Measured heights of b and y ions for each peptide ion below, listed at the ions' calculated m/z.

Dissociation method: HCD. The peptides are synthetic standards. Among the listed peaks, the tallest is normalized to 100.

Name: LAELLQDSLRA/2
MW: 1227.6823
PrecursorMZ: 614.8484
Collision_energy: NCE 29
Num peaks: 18
185.128 72 b2
246.156 10 y2
314.171 100 b3
345.182 5 y6^2
359.240 8 y3
401.725 7 y7^2
427.255 41 b4
446.272 22 y4
522.788 3 y9^2
540.339 9 b5
558.306 15 y10^2
561.299 45 y5
689.358 98 y6
802.442 92 y7
915.526 47 y8
983.541 5 b9
1044.568 38 y9
1115.605 20 y10

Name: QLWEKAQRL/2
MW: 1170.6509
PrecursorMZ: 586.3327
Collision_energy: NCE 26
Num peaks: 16
132.102 3 y1
242.150 32 b2
288.203 6 y2
308.200 6 y5^2
416.262 13 y3
428.229 11 b3
465.761 55 y7^2
487.299 46 y4
520.785 30 b8^2
522.303 24 y8^2
557.272 7 b4
615.394 46 y5
744.436 46 y6
756.404 3 b6
930.516 100 y7
1043.600 11 y8

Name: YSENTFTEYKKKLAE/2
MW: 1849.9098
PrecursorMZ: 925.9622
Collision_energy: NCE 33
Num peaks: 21
148.060 20 y1
219.098 24 y2
251.103 57 b2
380.145 21 b3
460.277 73 y4
494.188 32 b4
588.372 73 y5
595.236 36 b5
716.466 38 y6
736.393 50 y12^2
760.375 33 b12^2
800.914 36 y13^2
816.917 67 b13^2
844.430 52 y14^2
852.436 41 b14^2
879.530 48 y7
1008.572 42 y8
1109.620 100 y9
1256.688 55 y10
1357.736 28 y11
1391.648 17 b11

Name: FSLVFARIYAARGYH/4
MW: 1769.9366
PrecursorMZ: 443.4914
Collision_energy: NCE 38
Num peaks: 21
156.077 87 y1
235.108 17 b2
319.140 6 y2
376.162 9 y3
393.212 2 y10^3
419.204 2 y7^2
442.235 11 y11^3
475.258 17 y12^3
512.953 1 y13^3
532.263 2 y4
553.796 4 y9^2
589.315 23 y10^2
594.329 89 b5
603.300 7 y5
662.849 100 y11^2
674.337 13 y6
712.383 82 y12^2
768.925 3 y13^2
821.467 1 b7
837.400 15 y7
950.484 10 y8

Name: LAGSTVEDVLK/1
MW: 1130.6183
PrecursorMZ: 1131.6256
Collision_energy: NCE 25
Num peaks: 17
147.113 3 y1
260.197 5 y2
329.182 4 b4
359.265 18 y3
430.230 4 b5
474.292 58 y4
529.298 17 b6
603.335 54 y5
658.341 14 b7
702.403 22 y6
773.368 100 b8
803.451 13 y7
872.436 99 b9
890.483 7 y8
947.504 42 y9
985.520 48 b10
1018.542 10 y10

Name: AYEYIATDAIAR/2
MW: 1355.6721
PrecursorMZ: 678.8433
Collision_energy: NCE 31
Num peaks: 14
175.119 7 y1
235.108 54 b2
246.156 5 y2
359.240 2 y3
364.150 46 b3
430.277 16 y4
527.214 16 b4
545.304 12 y5
640.298 3 b5
646.352 34 y6
717.389 100 y7
830.473 54 y8
993.536 45 y9
1122.579 23 y10

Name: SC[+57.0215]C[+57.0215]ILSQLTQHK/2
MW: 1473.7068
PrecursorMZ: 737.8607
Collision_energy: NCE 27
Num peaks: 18
147.113 11 y1
248.070 26 b2
284.172 21 y2
408.101 61 b3
412.230 8 y3
513.278 34 y4
521.185 32 b4
614.329 42 y10^2
626.362 8 y5
634.269 11 b5
694.345 11 y11^2
721.301 11 b6
754.421 13 y6
841.453 100 y7
954.537 89 y8
962.443 8 b8
1067.621 39 y9
1227.651 45 y10

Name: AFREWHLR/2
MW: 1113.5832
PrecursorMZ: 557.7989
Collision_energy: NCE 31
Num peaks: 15
175.119 100 y1
219.113 9 b2
288.203 13 y2
375.214 15 b3
414.201 38 b6^2
425.262 21 y3
448.746 10 y6^2
470.743 13 b7^2
504.257 15 b4
522.280 3 y7^2
611.341 36 y4
690.336 12 b5
740.384 41 y5
827.395 37 b6
940.479 38 b7

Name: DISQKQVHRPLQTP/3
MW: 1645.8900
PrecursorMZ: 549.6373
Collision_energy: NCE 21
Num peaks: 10
116.071 49 y1
217.118 23 y2
229.118 7 b2
538.304 7 y9^2
546.799 9 b9^2
555.314 2 y5
651.867 2 b11^2
709.897 40 y12^2
715.897 47 b12^2
766.421 100 b13^2

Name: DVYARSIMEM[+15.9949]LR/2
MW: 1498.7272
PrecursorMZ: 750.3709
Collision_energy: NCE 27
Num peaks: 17
175.119 21 y1
215.103 7 b2
288.203 4 y2
378.166 6 b3
435.238 11 y3
605.304 5 b5
606.773 4 b10^2
643.323 6 y10^2
692.857 100 y11^2
695.321 7 y5
805.420 7 b7
808.406 4 y6
895.438 13 y7
936.461 7 b8
1065.503 18 b9
1212.539 4 b10
1325.623 9 b11

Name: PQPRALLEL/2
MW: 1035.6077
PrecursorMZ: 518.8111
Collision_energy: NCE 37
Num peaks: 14
132.102 15 y1
226.119 27 b2
275.658 2 b5^2
332.200 9 b6^2
388.742 2 b7^2
453.264 1 b8^2
479.272 3 b4
550.310 6 b5
663.394 24 b6
714.451 2 y6
776.478 18 b7
811.504 100 y7
905.520 14 b8
939.562 10 y8

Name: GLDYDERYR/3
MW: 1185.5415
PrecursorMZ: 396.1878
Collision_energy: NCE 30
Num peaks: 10
171.113 7 b2
175.119 15 y1
247.645 9 y3^2
286.140 1 b3
312.167 56 y4^2
338.182 4 y2
369.680 6 y5^2
451.212 48 y6^2
508.725 100 y7^2
738.353 1 y5

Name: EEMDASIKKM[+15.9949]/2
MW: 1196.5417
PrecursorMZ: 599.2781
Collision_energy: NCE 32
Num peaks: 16
166.053 100 y1
259.092 80 b2
294.148 53 y2
347.202 18 y6^2
404.715 19 y7^2
422.243 44 y3
470.236 42 y8^2
505.160 9 b4
534.757 26 y9^2
535.327 6 y4
622.359 55 y5
693.396 57 y6
808.423 61 y7
904.408 21 b8
939.464 51 y8
1032.503 30 b9

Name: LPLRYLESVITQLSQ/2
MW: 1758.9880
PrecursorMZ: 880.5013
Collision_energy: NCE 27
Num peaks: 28
147.076 54 y1
211.144 3 b2
234.108 100 y2
324.228 1 b3
347.193 43 y3
443.263 1 b7^2
475.251 19 y4
480.329 6 b4
486.779 7 b8^2
536.313 35 b9^2
576.299 28 y5
592.856 26 b10^2
643.393 27 b5
689.383 10 y6
707.409 31 b12^2
756.477 12 b6
763.951 18 b13^2
788.451 1 y7
807.467 7 b14^2
875.483 1 y8
885.519 19 b7
972.551 10 b8
1071.620 50 b9
1184.704 74 b10
1285.751 26 b11
1413.810 34 b12
1526.894 28 b13
1613.926 10 b14